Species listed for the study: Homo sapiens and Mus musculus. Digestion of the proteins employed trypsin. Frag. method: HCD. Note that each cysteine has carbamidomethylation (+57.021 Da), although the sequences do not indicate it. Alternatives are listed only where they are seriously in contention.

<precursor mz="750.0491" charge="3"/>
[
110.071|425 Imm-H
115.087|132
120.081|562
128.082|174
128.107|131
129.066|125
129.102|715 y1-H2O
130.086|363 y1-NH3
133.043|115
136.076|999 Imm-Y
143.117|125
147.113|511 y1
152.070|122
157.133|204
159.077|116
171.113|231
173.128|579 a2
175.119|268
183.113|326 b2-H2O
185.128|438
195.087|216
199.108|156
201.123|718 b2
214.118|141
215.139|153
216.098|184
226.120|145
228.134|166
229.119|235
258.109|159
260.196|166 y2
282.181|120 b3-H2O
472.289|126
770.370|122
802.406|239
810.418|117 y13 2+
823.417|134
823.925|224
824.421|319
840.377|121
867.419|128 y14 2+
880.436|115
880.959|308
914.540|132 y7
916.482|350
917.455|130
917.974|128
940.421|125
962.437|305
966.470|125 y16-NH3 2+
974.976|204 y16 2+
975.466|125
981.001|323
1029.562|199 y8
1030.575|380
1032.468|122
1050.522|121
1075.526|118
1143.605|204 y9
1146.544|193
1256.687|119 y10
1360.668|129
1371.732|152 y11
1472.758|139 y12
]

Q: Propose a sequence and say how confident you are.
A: VTVNTNM[Oxidation]TDLNDYLQHILK
ID confidence: 99%